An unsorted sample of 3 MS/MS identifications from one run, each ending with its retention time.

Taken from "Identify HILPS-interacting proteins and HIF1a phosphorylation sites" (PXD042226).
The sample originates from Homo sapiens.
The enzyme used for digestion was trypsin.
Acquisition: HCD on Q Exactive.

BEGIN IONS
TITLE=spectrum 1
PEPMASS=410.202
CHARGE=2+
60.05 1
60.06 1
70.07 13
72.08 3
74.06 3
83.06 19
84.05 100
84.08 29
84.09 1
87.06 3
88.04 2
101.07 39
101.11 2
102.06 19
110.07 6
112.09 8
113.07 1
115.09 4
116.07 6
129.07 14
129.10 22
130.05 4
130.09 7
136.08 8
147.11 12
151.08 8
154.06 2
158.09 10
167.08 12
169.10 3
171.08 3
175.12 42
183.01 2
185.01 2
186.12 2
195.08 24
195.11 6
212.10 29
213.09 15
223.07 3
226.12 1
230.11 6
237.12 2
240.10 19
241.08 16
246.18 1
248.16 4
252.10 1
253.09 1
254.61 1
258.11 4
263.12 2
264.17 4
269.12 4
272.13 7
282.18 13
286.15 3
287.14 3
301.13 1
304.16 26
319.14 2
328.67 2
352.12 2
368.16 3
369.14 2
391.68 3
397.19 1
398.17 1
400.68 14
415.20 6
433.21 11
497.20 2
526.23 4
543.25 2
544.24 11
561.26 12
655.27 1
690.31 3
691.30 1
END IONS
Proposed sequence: QTGAEGTR
Match probability: 90%
Matched peaks:
Imm-T 74.06
Imm-E-H2O 84.05
a1 101.07
Imm-E 102.06
Imm-R-NH3 112.09
y1-NH3 158.09
y1 175.12
b2-H2O 212.10
b2-NH3 213.09
b2 230.11
int GAE-H2O 240.10
int GAE 258.11
b3-H2O 269.12
b3 287.14
b6-H2O 526.23
b6 544.24
Recorded at 12.9 min

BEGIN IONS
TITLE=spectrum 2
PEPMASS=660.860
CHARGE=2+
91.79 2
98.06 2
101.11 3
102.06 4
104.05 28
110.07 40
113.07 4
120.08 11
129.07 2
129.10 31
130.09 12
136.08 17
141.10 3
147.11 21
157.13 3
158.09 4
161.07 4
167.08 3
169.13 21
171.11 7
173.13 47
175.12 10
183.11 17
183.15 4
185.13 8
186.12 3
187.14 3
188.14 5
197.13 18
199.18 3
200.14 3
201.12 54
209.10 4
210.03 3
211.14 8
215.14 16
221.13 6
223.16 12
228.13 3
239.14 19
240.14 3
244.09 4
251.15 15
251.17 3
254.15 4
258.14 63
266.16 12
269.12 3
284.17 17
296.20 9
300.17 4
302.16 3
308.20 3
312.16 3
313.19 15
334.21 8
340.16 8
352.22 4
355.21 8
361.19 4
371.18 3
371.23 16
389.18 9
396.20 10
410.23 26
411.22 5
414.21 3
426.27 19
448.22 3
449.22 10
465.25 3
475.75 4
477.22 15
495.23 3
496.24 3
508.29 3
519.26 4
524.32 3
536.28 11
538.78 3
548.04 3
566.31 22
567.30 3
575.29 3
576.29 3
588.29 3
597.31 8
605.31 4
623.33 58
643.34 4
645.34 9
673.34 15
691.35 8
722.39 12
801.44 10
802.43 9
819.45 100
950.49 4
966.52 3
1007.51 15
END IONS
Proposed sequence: ISLGMPVGPNAHK
Match probability: 99%
Matched peaks:
Imm-K 101.11
Imm-M 104.05
Imm-H 110.07
y1-H2O 129.10
y1-NH3 130.09
y1 147.11
int PV-CO 169.13
int LG 171.11
a2 173.13
b2-H2O 183.11
int PV 197.13
b2 201.12
int AH 209.10
int SLG-H2O 240.14
int PVG 254.15
int SLG 258.14
y2-H2O 266.16
int GPN 269.12
y2 284.17
b3-H2O 296.20
int LGM 302.16
y6^2 312.16
int GPNA 340.16
y3 355.21
b4 371.23
int SLGM 389.18
y8^2 410.23
int PVGPN 465.25
y9^2 475.75
int PVGPNA 536.28
y5 566.31
y6 623.33
y7 722.39
y8-NH3 802.43
y8 819.45
y9 950.49
y10 1007.51
Recorded at 29.3 min

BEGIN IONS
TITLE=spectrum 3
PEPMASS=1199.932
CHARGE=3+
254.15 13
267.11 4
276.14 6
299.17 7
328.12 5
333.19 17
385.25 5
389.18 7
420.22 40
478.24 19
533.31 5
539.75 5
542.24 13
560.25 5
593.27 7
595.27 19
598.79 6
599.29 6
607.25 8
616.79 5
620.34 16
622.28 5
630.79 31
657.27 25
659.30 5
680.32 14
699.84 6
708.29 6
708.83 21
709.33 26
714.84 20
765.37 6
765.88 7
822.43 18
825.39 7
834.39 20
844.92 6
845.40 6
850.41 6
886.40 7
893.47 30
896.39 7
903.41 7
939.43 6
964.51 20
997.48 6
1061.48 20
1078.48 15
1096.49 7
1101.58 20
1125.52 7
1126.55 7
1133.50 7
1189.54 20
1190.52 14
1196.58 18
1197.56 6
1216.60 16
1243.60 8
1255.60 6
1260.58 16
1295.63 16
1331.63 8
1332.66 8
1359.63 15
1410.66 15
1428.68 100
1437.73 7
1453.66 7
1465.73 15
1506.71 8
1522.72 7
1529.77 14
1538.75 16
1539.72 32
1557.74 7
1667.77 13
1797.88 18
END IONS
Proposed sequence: KM(ox)EHDGSLFQAVGIGTLLQQPDDHAATTSLSWK
Match probability: 99%
Matched peaks:
int EH 267.11
b2 276.14
int QAV 299.17
int PDD 328.12
y2 333.19
int IGTL 385.25
y3 420.22
b4-CH4SO 478.24
y4 533.31
b4 542.24
b5-CH4SO 593.27
b10^2 595.27
int PDDHAA 607.25
y5 620.34
b11-NH3^2 622.28
b11^2 630.79
b5 657.27
b12^2 680.32
b13-H2O^2 699.84
b13^2 708.83
b13^2 isotope 709.33
y13^2 714.84
b14^2 765.37
y7 822.43
y15-NH3^2 834.39
b8-CH4SO 850.41
y8 893.47
b8-H2O 896.39
y9 964.51
b9-CH4SO 997.48
b9 1061.48
y10 1101.58
b10 1189.54
b11-CH4SO 1196.58
y11 1216.60
b11 1260.58
y12 1331.63
b12 1359.63
y13-H2O 1410.66
y13 1428.68
b14 1529.77
y14-H2O 1538.75
y14-NH3 1539.72
y15-NH3 1667.77
y16 1797.88
Recorded at 55.7 min